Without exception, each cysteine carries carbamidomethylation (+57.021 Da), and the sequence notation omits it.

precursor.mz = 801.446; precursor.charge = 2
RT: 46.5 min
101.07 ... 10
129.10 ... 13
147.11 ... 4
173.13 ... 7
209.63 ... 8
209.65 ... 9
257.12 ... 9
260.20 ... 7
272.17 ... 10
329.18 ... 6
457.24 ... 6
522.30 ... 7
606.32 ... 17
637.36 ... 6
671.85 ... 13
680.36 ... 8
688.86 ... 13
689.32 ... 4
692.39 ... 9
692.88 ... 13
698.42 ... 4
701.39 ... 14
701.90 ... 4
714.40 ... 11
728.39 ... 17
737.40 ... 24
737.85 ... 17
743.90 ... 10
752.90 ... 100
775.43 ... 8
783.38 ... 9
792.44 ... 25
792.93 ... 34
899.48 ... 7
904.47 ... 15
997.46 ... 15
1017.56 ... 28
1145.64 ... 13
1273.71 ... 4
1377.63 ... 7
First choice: SLQQKLETERELK
Confidence: 99%
Modified residues: none
Chemical formula: C68H120N20O24
Calculated mass: 1600.8784 Da
Intensity explained: 49%
Organism: Homo sapiens
Residues the ladder does not order: S1-L2, T8-E11
Labelled peaks:
- y1, 147.11
- y2, 260.20
- y6, 775.43
- y7, 904.47
- y8, 1017.56
- y9, 1145.64
- y10, 1273.71
- y10^2, 637.36
- y11^2, 701.39
- b3, 329.18
- b4, 457.24
- b6, 698.42
- b11^2, 671.85
- b12^2, 728.39
- y1-H2O, 129.10
- y11-H2O^2, 692.39
- y11-NH3^2, 692.88
- a2, 173.13
- prec-H2O^2, 792.44
- prec-NH3^2, 792.93
- internal-QQ, 257.12
- Imm-Q, 101.07

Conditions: Source organism: Homo sapiens. Recorded for this sample: material: cultured breast cancer cells. The enzyme used for digestion was trypsin. Precursor fragmentation: HCD.